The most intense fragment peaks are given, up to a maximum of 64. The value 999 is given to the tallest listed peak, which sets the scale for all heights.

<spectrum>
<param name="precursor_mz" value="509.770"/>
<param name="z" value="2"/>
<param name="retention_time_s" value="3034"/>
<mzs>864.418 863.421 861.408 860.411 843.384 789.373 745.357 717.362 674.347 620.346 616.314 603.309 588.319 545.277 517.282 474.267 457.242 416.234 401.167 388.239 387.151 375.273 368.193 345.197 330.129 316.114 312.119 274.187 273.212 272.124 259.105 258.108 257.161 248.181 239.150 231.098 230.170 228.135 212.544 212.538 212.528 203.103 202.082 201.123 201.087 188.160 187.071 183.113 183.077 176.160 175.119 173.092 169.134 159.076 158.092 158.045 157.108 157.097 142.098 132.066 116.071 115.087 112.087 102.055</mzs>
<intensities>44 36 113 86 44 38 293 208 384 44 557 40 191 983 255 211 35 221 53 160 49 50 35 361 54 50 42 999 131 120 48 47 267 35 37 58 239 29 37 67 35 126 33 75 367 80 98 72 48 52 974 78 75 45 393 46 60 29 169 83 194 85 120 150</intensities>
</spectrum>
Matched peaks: {"y1+ +R": 175.12, "y2+ +V": 274.19, "y4+ +AE": 474.27, "y5+ +E": 603.31, "y6+ +A": 674.35, "b1+ +[TMT6plex]-D": 345.20, "b2+ +A": 416.23, "b3+ +E": 545.28, "b4+ +A": 616.31, "b5+ +E": 745.36, "y1-H2O+": 157.11, "y1-NH3+": 158.09, "y2-NH3+": 257.16, "y4-NH3+": 457.24, "a2+": 388.24, "a3+": 517.28, "a4+": 588.32, "a5+": 717.36, "internal AE-CO": 173.09, "internal AE-H2O": 183.08, "internal AE": 201.09, "internal AEA": 272.12, "internal EAE-H2O": 312.12, "internal EAE": 330.13, "internal AEAE": 401.17, "imm E": 102.06, "imm R-NH3": 112.09, "whole tag": 230.17}
Leading candidate: [TMT6plex]-DAEAEVR (very strong)
Calculated monoisotopic mass: 1017.5294 Da
Intensity explained: 77%
Cleavages seen: 6 of 6
Taxon: Drosophila melanogaster
Residues whose order the peaks leave open: none

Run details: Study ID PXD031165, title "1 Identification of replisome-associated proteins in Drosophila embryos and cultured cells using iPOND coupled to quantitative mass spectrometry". Material from Drosophila melanogaster was analysed. Conditions of this sample: material: whole embryos; time: 3-5 h after egg laying (post-MZT); extract: iPOND streptavidin pull-down of EdU-labelled nascent chromatin; multiplexed conditions: EdU pulse and thymidine chase replicates. Proteins were subjected to digestion with trypsin. The data were collected using HCD fragmentation.